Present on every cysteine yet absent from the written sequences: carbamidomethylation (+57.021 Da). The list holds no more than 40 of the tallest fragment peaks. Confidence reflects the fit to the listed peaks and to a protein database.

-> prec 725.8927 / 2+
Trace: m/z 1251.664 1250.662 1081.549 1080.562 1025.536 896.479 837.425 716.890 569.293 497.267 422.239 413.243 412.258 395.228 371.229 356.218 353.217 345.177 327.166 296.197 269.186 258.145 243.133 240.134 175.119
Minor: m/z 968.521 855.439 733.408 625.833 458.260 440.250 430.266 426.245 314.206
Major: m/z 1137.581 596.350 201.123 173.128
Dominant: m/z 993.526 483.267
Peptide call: SLLGSPYHLGPGPR (confident, 99%)
PTMs: none | Elemental formula: C66H103N19O18 | Monoisotopic mass: 1449.7728 Da | Error: -1.4 ppm | Matched intensity: 90% | Bonds covered: 10 of 13 | Taxon: Homo sapiens | Order taken from the database: S1-L2, P11-P13
What each peak is: 175.119 y1, 426.245 y4, 483.267 y5, 596.350 y6, 733.408 y7, 896.479 y8, 993.526 y9, 497.267 y9++, 1080.562 y10, 1137.581 y11, 569.293 y11++, 1250.662 y12, 625.833 y12++, 201.123 b2, 314.206 b3, 371.229 b4, 458.260 b5, 855.439 b8, 968.521 b9, 1025.536 b10, 296.197 b3-H2O, 353.217 b4-H2O, 440.250 b5-H2O, 837.425 b8-H2O, 173.128 a2, 430.266 a5, 716.890 precursor-H2O++, 240.134 int LGS-H2O, 258.145 int LGS, 1251.664 y12 isotope

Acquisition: This sample is of Homo sapiens origin. The fragments were produced by HCD.